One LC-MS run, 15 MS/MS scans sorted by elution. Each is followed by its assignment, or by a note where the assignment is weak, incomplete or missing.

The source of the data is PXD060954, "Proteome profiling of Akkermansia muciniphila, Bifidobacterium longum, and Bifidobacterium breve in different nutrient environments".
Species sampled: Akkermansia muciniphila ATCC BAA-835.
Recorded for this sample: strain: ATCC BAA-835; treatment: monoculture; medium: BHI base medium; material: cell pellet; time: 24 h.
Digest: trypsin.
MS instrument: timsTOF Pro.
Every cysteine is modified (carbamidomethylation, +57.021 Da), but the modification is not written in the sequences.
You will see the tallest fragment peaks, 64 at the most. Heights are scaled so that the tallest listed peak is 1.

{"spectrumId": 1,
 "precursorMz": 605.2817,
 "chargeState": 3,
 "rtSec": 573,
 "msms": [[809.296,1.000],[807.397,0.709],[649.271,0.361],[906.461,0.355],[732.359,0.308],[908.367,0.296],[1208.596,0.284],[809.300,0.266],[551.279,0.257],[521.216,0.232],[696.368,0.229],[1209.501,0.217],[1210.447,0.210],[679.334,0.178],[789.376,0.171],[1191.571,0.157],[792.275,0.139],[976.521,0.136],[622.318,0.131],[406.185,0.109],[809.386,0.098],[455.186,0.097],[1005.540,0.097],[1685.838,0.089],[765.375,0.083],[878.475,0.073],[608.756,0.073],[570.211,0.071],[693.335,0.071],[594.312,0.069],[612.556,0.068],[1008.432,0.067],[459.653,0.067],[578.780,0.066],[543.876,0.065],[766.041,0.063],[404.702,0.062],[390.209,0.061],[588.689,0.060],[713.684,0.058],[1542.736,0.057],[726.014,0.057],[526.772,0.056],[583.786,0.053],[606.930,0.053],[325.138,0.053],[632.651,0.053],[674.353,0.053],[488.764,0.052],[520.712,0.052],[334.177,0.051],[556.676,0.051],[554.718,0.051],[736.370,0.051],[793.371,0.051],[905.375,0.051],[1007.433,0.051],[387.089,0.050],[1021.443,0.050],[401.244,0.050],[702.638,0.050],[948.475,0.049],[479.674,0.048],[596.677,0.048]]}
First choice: KSTAYAGQVVCQDACR (0.99)
Observed mass: 1812.823 Da
Assignments: 325.14 [y_5++], 406.19 [y_3], 521.22 [y_4], 551.28 [b_5], 622.32 [b_6], 649.27 [y_5], 679.33 [b_7], 789.38 [b_8-H2O], 792.28 [y_6-NH3], 807.40 [b_8], 809.30 [y_6], 878.48 [a_9], 906.46 [b_9], 908.37 [y_7], 1005.54 [b_10], 1007.43 [y_8]

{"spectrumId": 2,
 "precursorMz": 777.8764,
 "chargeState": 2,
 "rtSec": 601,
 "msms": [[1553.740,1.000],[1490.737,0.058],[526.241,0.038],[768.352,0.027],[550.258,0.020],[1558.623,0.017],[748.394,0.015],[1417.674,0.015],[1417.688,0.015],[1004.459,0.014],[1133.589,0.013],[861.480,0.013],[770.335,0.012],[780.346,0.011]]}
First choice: HLAGM[Oxidation]PPTEEEISK (0.60) or another sequence or form (0.40)
Observed mass: 1553.738 Da
Assignments: 526.24 [b_5], 1417.69 [y_13]
Another precursor seems to contribute: M[Oxidation]SDANGTIVVSSNSR, 2+, precursor 777.36. Ions: 550.26 [y_5], 748.39 [y_7], 861.48 [y_8], 1133.59 [y_11]

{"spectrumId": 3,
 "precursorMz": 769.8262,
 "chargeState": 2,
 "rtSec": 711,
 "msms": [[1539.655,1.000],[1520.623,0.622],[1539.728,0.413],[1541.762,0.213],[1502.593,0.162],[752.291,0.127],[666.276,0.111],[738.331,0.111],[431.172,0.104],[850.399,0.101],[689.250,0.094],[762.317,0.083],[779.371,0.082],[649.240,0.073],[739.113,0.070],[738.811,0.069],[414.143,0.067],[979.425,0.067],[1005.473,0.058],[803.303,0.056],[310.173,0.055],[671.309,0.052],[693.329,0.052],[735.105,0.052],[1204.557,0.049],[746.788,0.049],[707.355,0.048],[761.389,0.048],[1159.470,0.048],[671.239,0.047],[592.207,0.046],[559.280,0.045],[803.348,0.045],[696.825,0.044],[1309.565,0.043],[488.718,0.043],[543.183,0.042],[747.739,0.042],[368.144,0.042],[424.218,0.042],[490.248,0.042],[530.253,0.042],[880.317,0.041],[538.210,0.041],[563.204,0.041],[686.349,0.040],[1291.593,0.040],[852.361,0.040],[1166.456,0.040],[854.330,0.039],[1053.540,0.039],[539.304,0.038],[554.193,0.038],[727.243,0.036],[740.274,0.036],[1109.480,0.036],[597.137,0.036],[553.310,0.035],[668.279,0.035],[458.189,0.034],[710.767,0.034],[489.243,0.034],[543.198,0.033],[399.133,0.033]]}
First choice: QGNMEEALQDM[Oxidation]EK (0.99)
Observed mass: 1537.638 Da
Assignments: 414.14 [b_4-NH3], 431.17 [b_4], 538.21 [y_4], 543.18 [b_5-NH3], 649.24 [y_5-NH3], 666.28 [y_5], 668.28 [y_11-H2O++], 671.24 [b_6-H2O], 689.25 [b_6], 779.37 [y_6], 850.40 [y_7], 979.43 [y_8]

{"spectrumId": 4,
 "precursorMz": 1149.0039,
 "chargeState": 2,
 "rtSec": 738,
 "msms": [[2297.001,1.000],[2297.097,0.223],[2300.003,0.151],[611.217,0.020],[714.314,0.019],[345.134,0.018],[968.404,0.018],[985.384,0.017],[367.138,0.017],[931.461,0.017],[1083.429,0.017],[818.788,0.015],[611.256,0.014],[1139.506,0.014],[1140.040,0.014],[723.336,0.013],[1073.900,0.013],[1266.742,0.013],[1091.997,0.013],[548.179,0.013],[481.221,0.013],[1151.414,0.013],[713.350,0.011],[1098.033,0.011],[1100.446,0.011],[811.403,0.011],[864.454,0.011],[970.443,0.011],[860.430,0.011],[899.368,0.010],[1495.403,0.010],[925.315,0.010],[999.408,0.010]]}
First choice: DNHLMTDGNTEHLQECINR (0.60) or another sequence or form (0.40)
Observed mass: 2295.993 Da
Assignments: 367.14 [b_3], 611.26 [b_5], 2297.00 [p]

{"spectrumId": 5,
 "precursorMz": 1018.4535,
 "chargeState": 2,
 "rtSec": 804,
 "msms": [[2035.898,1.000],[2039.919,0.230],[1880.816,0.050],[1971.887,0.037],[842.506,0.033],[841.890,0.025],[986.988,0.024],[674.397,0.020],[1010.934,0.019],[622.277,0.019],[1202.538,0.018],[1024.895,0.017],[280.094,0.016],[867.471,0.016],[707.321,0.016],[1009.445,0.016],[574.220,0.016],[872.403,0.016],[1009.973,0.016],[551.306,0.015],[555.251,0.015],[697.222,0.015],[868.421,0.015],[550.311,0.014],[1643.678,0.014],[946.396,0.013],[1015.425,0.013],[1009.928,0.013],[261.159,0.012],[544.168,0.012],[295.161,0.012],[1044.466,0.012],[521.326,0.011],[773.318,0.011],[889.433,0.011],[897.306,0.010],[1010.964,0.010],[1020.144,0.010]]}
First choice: VGHVGVYCDGPM[Oxidation]LMNENK (0.30) or VGHVGVYCDGPMLM[Oxidation]NENK (0.30) or another sequence or form (0.40)
Observed mass: 2034.892 Da
Assignments (first sequence): 261.16 [y_2], 872.40 [b_8], 1009.45 [p-H2O++], 1009.93 [p-NH3++], 1044.47 [b_10], 1643.68 [y_14], 2035.90 [p]

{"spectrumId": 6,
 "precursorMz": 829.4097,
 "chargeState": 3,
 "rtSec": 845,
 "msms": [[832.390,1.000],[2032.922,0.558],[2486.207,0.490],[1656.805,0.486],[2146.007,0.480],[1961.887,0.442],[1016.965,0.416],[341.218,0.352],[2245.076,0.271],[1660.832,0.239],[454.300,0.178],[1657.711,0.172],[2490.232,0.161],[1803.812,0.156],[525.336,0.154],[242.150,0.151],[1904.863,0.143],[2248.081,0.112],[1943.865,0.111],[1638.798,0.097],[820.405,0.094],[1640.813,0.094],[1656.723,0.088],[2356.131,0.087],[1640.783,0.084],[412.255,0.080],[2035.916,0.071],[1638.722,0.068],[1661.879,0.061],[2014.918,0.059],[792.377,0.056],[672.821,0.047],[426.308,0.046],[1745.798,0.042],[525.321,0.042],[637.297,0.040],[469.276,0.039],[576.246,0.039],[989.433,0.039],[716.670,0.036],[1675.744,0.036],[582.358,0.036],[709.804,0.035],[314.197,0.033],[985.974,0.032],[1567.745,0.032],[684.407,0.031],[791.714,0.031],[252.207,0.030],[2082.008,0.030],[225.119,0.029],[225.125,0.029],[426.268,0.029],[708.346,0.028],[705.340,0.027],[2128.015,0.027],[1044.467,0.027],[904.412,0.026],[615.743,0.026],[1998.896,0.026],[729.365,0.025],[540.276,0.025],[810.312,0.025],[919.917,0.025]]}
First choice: IQVIAGTGANSTAEAIHM[Oxidation]TQEAEK (0.90)
Observed mass: 2485.207 Da
Assignments: 225.13 [b_2-NH3], 242.15 [b_2], 341.22 [b_3], 412.26 [internal QVIA], 426.31 [a_4], 454.30 [b_4], 525.34 [b_5], 582.36 [b_6], 705.34 [y_6], 791.71 [y_23+++], 989.43 [y_8], 1016.97 [y_20++], 1675.74 [y_15], 1803.81 [y_17], 1904.86 [y_18], 1943.87 [y_19-H2O], 1961.89 [y_19], 2014.92 [y_20-H2O], 2032.92 [y_20], 2082.01 [y_21-CH4SO], 2146.01 [y_21], 2245.08 [y_22], 2486.21 [p]

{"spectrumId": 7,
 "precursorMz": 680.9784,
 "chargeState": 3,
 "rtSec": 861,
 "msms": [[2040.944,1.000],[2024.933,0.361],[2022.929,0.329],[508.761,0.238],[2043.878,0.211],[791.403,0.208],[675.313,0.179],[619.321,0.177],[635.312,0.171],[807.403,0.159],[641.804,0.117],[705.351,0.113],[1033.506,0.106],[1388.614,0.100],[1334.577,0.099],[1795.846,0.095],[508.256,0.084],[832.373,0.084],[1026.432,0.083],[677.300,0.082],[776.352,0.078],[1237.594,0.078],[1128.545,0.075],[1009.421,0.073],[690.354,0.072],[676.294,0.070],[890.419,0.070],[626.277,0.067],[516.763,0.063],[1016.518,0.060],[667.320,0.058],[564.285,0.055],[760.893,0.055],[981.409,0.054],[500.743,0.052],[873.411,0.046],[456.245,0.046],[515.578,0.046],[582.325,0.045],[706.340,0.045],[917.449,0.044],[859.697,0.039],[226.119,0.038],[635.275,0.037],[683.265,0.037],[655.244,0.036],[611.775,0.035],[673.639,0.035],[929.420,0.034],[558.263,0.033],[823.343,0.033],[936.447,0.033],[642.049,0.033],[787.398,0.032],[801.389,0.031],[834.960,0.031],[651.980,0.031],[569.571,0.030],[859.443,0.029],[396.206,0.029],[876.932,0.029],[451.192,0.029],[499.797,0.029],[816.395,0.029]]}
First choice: NMIDKDEYPQTAAIEM[Oxidation]R (0.55) or NM[Oxidation]IDKDEYPQTAAIEMR (0.35)
Observed mass: 2039.913 Da
Assignments (first sequence): 451.19 [y_3], 508.26 [y_9-NH3++], 516.76 [y_9++], 564.29 [y_4], 635.31 [y_5], 675.31 [p-NH3+++], 807.40 [y_7], 917.45 [y_8-H2O], 1009.42 [b_8], 1388.61 [b_12-H2O], 1795.85 [y_15]

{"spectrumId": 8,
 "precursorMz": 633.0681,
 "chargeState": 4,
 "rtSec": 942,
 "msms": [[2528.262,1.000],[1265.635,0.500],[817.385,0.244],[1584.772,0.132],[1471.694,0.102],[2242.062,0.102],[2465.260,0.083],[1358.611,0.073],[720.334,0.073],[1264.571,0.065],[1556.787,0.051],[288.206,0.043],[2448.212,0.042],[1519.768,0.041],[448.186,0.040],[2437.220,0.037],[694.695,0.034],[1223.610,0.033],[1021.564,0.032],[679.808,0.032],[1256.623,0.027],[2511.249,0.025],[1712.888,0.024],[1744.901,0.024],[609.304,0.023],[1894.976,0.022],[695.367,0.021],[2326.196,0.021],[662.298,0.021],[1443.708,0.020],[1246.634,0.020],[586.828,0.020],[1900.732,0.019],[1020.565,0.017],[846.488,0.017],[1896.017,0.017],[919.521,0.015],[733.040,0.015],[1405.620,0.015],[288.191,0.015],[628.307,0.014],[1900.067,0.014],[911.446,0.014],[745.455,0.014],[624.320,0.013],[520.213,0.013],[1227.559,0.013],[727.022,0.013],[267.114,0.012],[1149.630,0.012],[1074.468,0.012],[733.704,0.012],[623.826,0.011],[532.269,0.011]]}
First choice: M[Oxidation]GKDPITCRPADLIKPGMEDLR (0.90)
Observed mass: 2528.243 Da
Assignments: 288.21 [y_2], 448.19 [b_4], 532.27 [y_4], 679.81 [b_12++], 694.70 [y_18+++], 695.37 [b_7-CH4SO], 720.33 [y_6], 733.04 [y_19+++], 817.39 [y_7], 1358.61 [b_12], 1443.71 [a_13], 1471.69 [b_13], 1556.79 [a_14], 1584.77 [b_14], 1712.89 [b_15], 2242.06 [b_20]

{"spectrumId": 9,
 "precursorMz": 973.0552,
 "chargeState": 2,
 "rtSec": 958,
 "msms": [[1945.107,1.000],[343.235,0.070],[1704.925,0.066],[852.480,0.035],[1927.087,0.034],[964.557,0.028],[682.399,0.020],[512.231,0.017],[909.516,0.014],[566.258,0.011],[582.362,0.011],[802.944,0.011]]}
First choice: KLPSGVTQEGHEIILPVK (0.60) or another sequence or form (0.40)
Observed mass: 1944.096 Da
Assignments: 343.24 [y_3], 582.36 [b_6], 852.48 [y_16++], 964.56 [p-NH3++], 1945.11 [p]

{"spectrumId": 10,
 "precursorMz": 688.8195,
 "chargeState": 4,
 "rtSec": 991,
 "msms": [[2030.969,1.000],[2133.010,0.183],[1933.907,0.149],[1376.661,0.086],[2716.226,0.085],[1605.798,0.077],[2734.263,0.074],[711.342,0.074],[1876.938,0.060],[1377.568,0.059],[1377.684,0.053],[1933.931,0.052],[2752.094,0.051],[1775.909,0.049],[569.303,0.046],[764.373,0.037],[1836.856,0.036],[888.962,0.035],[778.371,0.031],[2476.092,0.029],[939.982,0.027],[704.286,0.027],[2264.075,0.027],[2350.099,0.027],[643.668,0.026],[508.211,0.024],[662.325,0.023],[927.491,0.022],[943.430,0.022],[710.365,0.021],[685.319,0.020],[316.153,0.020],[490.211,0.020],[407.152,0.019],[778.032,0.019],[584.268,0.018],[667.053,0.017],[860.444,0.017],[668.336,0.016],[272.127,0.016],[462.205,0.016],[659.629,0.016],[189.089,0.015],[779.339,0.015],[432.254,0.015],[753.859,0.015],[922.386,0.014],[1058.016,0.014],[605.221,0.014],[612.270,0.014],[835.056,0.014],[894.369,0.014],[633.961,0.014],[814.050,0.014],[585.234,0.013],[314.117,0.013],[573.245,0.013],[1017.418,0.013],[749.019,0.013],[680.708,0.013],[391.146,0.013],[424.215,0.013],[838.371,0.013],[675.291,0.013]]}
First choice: VDTSSMTPPANFHDDYANRPEFLK (0.90)
Observed mass: 2751.249 Da
Assignments: 316.15 [b_3], 391.15 [internal DTSS], 490.21 [b_5], 569.30 [y_9++], 704.29 [b_7-H2O], 711.34 [y_18+++], 1058.02 [y_18-NH3++], 1836.86 [y_15], 1933.93 [y_16], 2030.97 [y_17], 2350.10 [y_20], 2476.09 [b_22-NH3]

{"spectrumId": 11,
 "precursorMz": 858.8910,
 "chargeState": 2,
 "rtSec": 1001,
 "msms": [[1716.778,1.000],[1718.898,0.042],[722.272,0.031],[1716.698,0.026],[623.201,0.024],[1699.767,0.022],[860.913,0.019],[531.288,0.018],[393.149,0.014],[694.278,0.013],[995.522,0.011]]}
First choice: [Gln->pyro-Glu]-QSGHDDVSTYLAGVER (0.90)
Observed mass: 1715.767 Da
Assignments: 393.15 [b_4], 531.29 [y_5], 623.20 [b_6], 694.28 [a_7], 722.27 [b_7], 995.52 [y_9], 1716.78 [p]

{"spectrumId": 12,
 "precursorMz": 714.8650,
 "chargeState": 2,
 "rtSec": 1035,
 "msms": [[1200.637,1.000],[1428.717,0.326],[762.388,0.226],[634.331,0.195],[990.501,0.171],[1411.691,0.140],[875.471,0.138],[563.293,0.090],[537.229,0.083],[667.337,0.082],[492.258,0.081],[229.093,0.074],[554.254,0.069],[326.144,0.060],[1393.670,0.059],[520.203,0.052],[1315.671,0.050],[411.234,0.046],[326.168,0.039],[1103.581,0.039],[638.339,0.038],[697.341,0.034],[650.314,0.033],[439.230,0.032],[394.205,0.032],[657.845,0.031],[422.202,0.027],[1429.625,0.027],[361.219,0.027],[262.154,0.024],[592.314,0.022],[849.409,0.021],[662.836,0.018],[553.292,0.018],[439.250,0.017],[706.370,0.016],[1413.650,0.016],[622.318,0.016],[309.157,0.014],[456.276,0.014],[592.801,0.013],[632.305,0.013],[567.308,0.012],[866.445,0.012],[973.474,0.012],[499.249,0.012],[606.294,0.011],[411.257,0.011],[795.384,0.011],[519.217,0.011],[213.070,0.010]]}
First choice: NNPIDIQAAMVSR (0.99)
Observed mass: 1427.715 Da
Assignments: 229.09 [b_2], 262.15 [y_2], 309.16 [y_6-NH3++], 326.14 [b_3], 326.17 [internal PID], 361.22 [y_3], 411.23 [a_4], 422.20 [b_4-NH3], 439.23 [b_4], 439.25 [internal PIDI], 492.26 [y_4], 537.23 [b_5-NH3], 554.25 [b_5], 563.29 [y_5], 567.31 [internal PIDIQ], 592.31 [y_11-NH3++], 634.33 [y_6], 650.31 [b_6-NH3], 657.85 [y_12++], 667.34 [b_6], 762.39 [y_7], 849.41 [b_8-NH3], 866.45 [b_8], 875.47 [y_8], 973.47 [y_9-NH3], 990.50 [y_9], 1103.58 [y_10], 1200.64 [y_11], 1428.72 [p]

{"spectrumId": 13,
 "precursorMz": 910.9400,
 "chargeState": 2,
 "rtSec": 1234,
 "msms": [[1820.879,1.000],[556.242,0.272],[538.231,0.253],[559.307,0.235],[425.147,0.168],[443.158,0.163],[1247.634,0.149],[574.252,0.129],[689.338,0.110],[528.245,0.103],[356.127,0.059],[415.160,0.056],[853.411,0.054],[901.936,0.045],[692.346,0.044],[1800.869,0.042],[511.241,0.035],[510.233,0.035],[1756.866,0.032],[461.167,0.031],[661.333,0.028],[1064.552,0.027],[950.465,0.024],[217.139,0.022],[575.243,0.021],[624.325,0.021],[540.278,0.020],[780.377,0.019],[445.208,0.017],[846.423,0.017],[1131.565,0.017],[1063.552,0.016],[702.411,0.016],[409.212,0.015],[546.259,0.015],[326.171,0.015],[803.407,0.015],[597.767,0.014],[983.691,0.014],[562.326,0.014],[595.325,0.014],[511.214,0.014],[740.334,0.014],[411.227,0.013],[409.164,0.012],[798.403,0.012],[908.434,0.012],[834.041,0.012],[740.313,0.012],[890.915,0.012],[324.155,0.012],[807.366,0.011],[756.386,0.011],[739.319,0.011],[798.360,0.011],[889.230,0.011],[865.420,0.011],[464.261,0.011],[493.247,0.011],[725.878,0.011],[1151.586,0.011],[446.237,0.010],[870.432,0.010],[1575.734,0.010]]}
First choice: EPM[Oxidation]SLPSPIYMPIDSK (0.90)
Observed mass: 1819.865 Da
Assignments: 326.17 [internal PID], 356.13 [b_3-H2O], 443.16 [b_4-H2O], 445.21 [internal PM[Oxidation]SL], 461.17 [b_4], 546.26 [a_5], 556.24 [b_5-H2O], 559.31 [y_5], 574.25 [b_5], 624.33 [y_11++], 740.33 [b_7-H2O], 846.42 [y_15++], 853.41 [y_7], 901.94 [p-H2O++], 950.47 [b_9-H2O], 1063.55 [y_9], 1247.63 [y_11], 1820.88 [p]

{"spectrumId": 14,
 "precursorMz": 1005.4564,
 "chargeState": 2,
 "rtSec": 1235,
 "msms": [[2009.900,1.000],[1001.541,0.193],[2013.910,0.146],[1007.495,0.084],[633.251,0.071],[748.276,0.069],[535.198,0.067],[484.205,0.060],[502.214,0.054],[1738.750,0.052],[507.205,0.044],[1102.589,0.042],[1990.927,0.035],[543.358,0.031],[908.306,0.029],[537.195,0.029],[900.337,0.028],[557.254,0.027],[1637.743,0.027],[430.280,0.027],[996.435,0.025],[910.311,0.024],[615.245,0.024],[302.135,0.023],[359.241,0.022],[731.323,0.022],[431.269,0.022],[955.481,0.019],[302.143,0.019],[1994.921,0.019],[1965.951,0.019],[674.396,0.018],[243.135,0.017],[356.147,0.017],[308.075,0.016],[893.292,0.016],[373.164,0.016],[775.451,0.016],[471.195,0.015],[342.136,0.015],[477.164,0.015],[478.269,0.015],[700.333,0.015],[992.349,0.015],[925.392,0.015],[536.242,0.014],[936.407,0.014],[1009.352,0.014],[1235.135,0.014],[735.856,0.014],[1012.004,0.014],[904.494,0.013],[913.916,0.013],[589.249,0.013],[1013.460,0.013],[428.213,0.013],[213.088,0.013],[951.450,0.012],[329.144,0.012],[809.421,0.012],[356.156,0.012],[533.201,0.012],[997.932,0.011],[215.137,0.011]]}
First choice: AAETEMDCTPETMLALAR (0.90)
Observed mass: 2008.898 Da
Assignments: 302.14 [internal AET], 359.24 [y_3], 430.28 [y_4], 477.16 [internal TEMD], 484.21 [b_5-H2O], 502.21 [b_5], 543.36 [y_5], 615.25 [b_6-H2O], 633.25 [b_6], 674.40 [y_6], 748.28 [b_7], 775.45 [y_7], 904.49 [y_8], 908.31 [b_8], 925.39 [y_16-H2O++], 996.44 [p-H2O++], 1001.54 [y_9], 1009.35 [b_9], 1102.59 [y_10], 1637.74 [y_14], 1738.75 [y_15], 2009.90 [p]

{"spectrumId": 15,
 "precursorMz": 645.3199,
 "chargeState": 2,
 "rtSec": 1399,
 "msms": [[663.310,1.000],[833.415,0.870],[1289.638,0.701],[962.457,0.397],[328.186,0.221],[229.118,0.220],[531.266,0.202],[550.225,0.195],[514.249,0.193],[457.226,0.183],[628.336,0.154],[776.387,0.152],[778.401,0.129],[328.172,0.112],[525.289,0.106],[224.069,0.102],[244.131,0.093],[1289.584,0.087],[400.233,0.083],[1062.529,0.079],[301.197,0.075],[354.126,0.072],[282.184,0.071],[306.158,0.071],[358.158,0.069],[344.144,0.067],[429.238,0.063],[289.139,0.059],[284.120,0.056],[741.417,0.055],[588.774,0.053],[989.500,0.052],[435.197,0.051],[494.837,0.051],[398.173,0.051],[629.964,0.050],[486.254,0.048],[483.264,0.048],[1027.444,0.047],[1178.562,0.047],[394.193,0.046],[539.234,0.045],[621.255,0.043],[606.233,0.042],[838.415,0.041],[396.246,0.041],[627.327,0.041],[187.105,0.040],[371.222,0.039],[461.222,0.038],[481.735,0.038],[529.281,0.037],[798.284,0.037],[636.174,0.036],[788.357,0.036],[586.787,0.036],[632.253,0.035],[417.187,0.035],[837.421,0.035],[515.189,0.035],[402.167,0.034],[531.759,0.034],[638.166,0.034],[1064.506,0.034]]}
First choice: LDVEGILDEMR (0.99)
Observed mass: 1288.625 Da
Assignments: 229.12 [b_2], 306.16 [y_2], 328.19 [b_3], 344.14 [internal DVE], 358.16 [internal LDE], 417.19 [y_3-H2O], 435.20 [y_3], 457.23 [b_4], 481.74 [y_8++], 486.25 [a_5], 514.25 [b_5], 531.27 [y_9++], 550.23 [y_4], 588.77 [y_10++], 627.33 [b_6], 663.31 [y_5], 776.39 [y_6], 833.42 [y_7], 837.42 [b_8-H2O], 962.46 [y_8], 1289.64 [p]